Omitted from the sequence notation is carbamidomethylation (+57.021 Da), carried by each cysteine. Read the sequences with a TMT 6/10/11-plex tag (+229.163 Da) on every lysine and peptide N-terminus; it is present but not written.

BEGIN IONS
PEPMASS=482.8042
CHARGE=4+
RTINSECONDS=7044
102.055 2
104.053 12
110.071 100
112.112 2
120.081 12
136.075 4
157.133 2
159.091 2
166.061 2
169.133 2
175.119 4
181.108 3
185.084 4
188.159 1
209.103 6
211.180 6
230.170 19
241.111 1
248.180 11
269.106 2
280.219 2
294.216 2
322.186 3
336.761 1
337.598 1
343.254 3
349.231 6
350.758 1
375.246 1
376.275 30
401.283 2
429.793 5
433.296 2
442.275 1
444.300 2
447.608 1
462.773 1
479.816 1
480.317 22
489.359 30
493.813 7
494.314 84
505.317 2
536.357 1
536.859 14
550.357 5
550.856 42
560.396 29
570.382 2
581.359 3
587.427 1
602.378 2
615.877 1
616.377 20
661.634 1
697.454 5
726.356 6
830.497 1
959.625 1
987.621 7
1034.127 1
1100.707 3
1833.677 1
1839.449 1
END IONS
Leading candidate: KITGEIMHALK, probability 0.99
Monoisotopic mass: 1927.1897 Da
Mass error: -1.1 ppm
Bonds covered: 10 of 10
Organism: Mus musculus
Measured neutral mass: 1927.188 Da
Order taken from the database: none
Matched peaks:
102.055 → Imm-E
104.053 → Imm-M
110.071 → Imm-H
181.108 → int HA-28
209.103 → int HA
230.170 → intact tag
241.111 → int MH-28
269.106 → int MH
294.216 → b1^2
322.186 → int HAL
349.231 → y4^2
350.758 → b2^2
376.275 → y1
401.283 → b3^2
429.793 → b4^2
489.359 → y2
494.314 → b5^2
550.856 → b6^2
560.396 → y3
587.427 → b1
616.377 → b7^2
697.454 → y4
959.625 → a5
987.621 → b5
1100.707 → b6

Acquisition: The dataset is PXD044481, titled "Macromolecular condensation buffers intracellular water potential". The biological source of the sample is Mus musculus. Sample details: material: primary lung fibroblasts; tmt channels: control, hypoosmotic, hyperosmotic, low temperature, high temperature (duplicates) mixed in one run. The digestion used trypsin. The measurements used Q Exactive as the mass spectrometer and HCD for fragmentation.